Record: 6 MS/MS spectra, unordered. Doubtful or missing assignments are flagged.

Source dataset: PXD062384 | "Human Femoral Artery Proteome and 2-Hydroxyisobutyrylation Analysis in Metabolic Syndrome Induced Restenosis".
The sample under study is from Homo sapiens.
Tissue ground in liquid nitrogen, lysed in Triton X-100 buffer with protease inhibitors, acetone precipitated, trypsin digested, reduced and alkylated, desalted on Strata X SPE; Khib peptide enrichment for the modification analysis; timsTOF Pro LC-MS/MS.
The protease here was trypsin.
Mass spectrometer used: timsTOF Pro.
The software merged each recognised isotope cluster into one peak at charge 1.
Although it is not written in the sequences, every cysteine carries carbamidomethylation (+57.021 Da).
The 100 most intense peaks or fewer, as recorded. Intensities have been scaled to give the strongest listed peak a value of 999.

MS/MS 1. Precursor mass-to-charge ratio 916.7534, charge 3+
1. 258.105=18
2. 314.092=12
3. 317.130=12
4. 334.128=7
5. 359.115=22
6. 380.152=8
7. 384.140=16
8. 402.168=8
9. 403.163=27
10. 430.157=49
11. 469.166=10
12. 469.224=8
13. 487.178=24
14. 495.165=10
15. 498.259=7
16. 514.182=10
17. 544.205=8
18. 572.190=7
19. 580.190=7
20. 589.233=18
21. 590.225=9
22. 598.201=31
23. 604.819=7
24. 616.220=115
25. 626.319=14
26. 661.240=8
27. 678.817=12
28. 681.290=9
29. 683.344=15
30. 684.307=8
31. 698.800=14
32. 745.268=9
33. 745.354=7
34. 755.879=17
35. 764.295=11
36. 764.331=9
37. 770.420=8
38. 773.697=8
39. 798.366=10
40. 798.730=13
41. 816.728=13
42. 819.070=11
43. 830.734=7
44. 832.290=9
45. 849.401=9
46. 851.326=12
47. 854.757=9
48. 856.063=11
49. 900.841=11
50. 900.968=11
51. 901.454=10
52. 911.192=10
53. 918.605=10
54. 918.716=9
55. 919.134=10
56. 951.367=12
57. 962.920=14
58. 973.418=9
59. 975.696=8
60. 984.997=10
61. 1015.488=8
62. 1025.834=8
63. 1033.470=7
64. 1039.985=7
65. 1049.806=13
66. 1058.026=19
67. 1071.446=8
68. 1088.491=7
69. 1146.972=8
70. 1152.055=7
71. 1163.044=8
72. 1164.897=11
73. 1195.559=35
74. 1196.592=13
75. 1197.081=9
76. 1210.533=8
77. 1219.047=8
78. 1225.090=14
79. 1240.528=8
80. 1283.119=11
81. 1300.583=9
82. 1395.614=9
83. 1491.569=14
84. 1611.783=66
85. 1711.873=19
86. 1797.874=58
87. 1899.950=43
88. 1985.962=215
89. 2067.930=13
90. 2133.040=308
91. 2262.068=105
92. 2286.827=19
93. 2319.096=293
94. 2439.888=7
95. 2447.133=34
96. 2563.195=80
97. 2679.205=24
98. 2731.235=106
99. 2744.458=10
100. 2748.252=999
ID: ADDGAGEFSTSVTRPSVLCDGQWHR
How sure: 90%
Calculated mass: 2747.2358 Da
Precursor error: +0.9 ppm
Species: Homo sapiens
What each peak is:
| m/z | ion |
|---|---|
| 359.115 | b4 |
| 430.157 | b5 |
| 469.166 | b6-H2O |
| 487.178 | b6 |
| 498.259 | y3 |
| 598.201 | b7-H2O |
| 616.220 | b7 |
| 626.319 | y4 |
| 683.344 | y5 |
| 745.268 | b8-H2O |
| 755.879 | y12++ |
| 798.366 | y6 |
| 951.367 | b10 |
| 1033.470 | b20++ |
| 1058.026 | y18-H2O++ |
| 1195.559 | y21++ |
| 1210.533 | b23-NH3++ |
| 1219.047 | b23++ |
| 1611.783 | y13 |
| 1797.874 | y15 |
| 1985.962 | y17 |
| 2133.040 | y18 |
| 2262.068 | y19 |
| 2319.096 | y20 |
| 2447.133 | y22 |
| 2748.252 | precursor |

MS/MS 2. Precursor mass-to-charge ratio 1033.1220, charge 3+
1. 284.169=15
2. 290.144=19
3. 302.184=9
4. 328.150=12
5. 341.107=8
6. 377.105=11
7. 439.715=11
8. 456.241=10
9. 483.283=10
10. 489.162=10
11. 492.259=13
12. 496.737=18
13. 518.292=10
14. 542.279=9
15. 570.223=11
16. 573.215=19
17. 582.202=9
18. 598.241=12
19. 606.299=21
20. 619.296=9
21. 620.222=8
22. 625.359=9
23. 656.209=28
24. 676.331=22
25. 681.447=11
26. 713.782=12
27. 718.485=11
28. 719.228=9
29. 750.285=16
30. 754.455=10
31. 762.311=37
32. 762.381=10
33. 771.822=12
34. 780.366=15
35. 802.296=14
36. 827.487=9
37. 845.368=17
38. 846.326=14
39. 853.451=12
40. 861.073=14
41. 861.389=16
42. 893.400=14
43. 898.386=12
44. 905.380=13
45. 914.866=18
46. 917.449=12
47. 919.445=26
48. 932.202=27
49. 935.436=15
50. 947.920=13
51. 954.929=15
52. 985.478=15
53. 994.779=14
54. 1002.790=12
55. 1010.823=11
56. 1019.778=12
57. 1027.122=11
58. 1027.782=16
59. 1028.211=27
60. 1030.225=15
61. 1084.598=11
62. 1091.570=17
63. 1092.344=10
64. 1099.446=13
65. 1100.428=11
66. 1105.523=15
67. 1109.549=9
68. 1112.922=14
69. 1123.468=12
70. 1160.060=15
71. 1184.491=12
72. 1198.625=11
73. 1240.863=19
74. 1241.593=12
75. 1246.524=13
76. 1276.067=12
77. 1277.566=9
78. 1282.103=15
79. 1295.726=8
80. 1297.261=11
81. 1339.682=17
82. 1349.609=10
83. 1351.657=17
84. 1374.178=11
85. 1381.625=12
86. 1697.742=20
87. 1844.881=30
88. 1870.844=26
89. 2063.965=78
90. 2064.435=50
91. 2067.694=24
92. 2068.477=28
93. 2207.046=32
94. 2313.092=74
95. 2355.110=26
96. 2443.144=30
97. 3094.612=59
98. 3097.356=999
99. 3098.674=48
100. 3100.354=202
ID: DCQDHSFSIVIETVQCADDRDAVCTR
How sure: 60%
Alternative assignments: another sequence or form 40%
What each peak is:
| m/z | ion |
|---|---|
| 496.737 | y8++ |
| 606.299 | y5 |
| 656.209 | b5 |
| 898.386 | y15++ |
| 954.929 | y16++ |
| 994.779 | y25+++ |
| 1027.122 | precursor-H2O+++ |
| 1246.524 | b21++ |
| 2355.110 | y20 |

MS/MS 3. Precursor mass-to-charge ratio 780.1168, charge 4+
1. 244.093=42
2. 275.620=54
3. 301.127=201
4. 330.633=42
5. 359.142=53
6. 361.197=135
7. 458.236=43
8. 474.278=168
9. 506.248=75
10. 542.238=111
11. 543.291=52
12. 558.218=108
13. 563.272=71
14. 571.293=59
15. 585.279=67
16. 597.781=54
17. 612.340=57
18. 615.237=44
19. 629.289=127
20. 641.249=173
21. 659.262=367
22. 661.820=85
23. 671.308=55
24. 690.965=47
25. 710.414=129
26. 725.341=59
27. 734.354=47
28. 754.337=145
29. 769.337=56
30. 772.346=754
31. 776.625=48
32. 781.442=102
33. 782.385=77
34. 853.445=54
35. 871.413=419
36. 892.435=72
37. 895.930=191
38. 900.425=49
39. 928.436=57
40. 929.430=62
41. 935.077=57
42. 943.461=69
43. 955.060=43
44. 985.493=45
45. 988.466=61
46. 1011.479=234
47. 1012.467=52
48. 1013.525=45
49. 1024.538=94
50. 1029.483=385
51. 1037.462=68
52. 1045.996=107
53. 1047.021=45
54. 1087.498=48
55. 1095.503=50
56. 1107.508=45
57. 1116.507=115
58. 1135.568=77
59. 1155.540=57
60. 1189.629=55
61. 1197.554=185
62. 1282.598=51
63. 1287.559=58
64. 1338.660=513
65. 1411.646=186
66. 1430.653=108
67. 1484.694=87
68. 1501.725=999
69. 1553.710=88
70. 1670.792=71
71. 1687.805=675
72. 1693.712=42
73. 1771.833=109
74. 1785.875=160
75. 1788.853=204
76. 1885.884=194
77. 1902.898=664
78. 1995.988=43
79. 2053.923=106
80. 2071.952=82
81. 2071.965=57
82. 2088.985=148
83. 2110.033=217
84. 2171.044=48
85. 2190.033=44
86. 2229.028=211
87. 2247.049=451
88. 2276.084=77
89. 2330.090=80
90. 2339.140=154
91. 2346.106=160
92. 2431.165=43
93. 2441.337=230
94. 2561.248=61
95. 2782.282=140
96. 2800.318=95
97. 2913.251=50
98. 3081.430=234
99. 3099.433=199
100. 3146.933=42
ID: HYPCTLVGTWNTWYGEQDQAVHLWR
How sure: 99%
Calculated mass: 3116.4352 Da
Precursor error: +0.9 ppm
Species: Homo sapiens
What each peak is:
| m/z | ion |
|---|---|
| 244.093 | internal QD |
| 301.127 | b2 |
| 359.142 | internal PCT |
| 361.197 | y2 |
| 474.278 | y3 |
| 506.248 | b9-H2O++ |
| 558.218 | b4 |
| 563.272 | y13+++ |
| 571.293 | internal PCTLV |
| 641.249 | b5-H2O |
| 659.262 | b5 |
| 710.414 | y5 |
| 754.337 | b6-H2O |
| 772.346 | b6 |
| 871.413 | b7 |
| 928.436 | b8 |
| 1011.479 | b9-H2O |
| 1024.538 | y8 |
| 1029.483 | b9 |
| 1095.503 | y17++ |
| 1135.568 | y9-NH3 |
| 1197.554 | b10-H2O |
| 1338.660 | y11 |
| 1430.653 | b12 |
| 1484.694 | y12-NH3 |
| 1501.725 | y12 |
| 1670.792 | y13-NH3 |
| 1687.805 | y13 |
| 1771.833 | y14-NH3 |
| 1788.853 | y14 |
| 1885.884 | y15-NH3 |
| 1902.898 | y15 |
| 2071.952 | y16-NH3 |
| 2088.985 | y16 |
| 2190.033 | y17 |
| 2229.028 | y18-H2O |
| 2247.049 | y18 |
| 2346.106 | y19 |
| 2800.318 | y23-NH3 |

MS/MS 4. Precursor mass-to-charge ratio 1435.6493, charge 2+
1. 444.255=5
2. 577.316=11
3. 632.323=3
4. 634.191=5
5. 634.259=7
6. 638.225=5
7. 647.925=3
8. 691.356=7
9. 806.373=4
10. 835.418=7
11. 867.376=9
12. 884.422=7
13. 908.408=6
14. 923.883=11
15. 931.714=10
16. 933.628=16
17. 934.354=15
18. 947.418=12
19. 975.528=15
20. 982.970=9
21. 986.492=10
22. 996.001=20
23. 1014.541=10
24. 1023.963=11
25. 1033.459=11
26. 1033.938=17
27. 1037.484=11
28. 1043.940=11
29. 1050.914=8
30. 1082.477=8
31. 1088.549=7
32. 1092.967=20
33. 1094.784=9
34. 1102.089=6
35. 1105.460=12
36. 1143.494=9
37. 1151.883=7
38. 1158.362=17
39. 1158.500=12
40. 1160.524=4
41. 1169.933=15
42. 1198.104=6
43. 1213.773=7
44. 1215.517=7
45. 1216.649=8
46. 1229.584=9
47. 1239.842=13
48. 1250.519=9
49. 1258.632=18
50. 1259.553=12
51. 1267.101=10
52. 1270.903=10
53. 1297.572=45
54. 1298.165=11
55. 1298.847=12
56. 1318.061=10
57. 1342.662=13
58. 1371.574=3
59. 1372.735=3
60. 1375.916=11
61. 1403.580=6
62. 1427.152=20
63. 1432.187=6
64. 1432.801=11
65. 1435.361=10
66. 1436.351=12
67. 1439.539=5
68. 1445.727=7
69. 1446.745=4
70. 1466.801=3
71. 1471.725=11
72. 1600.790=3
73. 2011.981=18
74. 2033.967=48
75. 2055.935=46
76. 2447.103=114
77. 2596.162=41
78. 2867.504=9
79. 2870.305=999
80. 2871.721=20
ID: YLFPGECQYVLVQDYCGSNPGTFR
How sure: 60%
Alternative assignments: another sequence or form 40%
What each peak is:
| m/z | ion |
|---|---|
| 577.316 | y5 |
| 691.356 | y6 |
| 835.418 | y8 |
| 867.376 | b7 |
| 1082.477 | y18++ |
| 1158.500 | b9 |
| 1215.517 | y21-NH3++ |
| 1297.572 | y22++ |
| 1427.152 | precursor-NH3++ |
| 2447.103 | y21 |
| 2870.305 | precursor |

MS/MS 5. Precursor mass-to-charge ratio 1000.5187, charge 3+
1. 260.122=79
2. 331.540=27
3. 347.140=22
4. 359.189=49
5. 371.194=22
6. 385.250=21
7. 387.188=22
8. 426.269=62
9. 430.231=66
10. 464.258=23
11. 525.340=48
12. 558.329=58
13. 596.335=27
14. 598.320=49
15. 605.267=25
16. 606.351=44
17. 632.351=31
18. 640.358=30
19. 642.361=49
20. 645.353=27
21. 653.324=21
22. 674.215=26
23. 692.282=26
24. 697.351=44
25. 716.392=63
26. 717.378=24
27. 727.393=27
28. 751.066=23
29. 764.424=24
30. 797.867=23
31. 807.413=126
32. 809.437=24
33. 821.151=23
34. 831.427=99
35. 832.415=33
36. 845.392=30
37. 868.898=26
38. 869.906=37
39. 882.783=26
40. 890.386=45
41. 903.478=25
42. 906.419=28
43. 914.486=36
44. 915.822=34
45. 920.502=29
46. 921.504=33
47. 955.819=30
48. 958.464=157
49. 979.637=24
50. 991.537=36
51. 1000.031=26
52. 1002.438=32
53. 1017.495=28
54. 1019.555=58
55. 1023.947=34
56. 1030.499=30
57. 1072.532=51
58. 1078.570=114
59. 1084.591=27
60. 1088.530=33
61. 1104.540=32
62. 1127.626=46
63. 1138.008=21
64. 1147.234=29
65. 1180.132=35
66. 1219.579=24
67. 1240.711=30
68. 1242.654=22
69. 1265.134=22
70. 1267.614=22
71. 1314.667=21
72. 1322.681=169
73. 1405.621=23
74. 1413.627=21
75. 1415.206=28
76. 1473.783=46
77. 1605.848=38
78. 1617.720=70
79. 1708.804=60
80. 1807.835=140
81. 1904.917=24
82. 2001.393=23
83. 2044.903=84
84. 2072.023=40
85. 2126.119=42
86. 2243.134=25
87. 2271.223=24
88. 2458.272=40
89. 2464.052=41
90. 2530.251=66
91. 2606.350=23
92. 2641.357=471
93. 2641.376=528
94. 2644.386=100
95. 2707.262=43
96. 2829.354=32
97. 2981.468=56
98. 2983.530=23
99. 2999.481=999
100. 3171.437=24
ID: TSAVPSTSTMSQEPELLISGMEKPLPLR
How sure: 60%
Alternative assignments: another sequence or form 40%
What each peak is:
| m/z | ion |
|---|---|
| 260.122 | b3 |
| 359.189 | b4 |
| 385.250 | y3 |
| 832.415 | b9 |
| 1084.591 | y19++ |
| 1127.626 | y10 |
| 1240.711 | y11 |
| 2641.357 | y24 |

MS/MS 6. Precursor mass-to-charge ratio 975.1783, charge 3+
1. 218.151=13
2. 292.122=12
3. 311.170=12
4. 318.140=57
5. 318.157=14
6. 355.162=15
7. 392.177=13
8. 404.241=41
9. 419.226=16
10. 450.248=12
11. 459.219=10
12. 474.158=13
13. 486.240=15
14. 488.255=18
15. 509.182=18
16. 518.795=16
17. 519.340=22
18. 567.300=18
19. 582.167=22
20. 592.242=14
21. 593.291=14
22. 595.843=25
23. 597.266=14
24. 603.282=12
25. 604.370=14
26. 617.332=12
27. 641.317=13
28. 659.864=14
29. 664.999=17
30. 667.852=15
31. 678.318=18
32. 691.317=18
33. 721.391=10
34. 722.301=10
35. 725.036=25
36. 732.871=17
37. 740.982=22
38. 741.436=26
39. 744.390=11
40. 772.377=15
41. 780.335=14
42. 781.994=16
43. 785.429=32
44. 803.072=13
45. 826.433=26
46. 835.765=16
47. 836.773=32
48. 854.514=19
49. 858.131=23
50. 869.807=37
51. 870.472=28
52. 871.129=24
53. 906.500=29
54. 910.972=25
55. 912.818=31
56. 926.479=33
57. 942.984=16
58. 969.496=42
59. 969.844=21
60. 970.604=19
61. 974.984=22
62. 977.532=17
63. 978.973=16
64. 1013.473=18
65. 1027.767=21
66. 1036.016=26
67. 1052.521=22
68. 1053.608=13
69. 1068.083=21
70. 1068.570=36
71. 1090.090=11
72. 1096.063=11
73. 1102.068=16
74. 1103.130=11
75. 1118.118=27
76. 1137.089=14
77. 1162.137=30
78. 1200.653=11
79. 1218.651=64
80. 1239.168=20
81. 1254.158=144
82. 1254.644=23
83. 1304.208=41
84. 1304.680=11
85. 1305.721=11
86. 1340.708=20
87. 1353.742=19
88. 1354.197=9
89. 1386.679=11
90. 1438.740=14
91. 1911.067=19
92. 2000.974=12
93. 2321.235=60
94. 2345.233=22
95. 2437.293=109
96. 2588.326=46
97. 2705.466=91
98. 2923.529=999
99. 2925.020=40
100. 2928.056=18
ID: SMVVADSVSHITQHLQHQALHSISVAK
How sure: 99%
Calculated mass: 2922.5134 Da
Precursor error: -0.1 ppm
Species: Homo sapiens
What each peak is:
| m/z | ion |
|---|---|
| 218.151 | y2 |
| 450.248 | internal HQAL |
| 488.255 | b5 |
| 518.795 | y10-NH3++ |
| 595.843 | y11++ |
| 603.282 | b6 |
| 604.370 | y6 |
| 659.864 | y12++ |
| 741.436 | y7 |
| 854.514 | y8 |
| 969.496 | precursor-NH3+++ |
| 1013.473 | b10 |
| 1053.608 | y10 |
| 1068.083 | y19++ |
| 1218.651 | y22++ |
| 1254.158 | y23++ |
| 1911.067 | y17 |
| 2321.235 | y21 |
| 2705.466 | y25 |
| 2923.529 | precursor |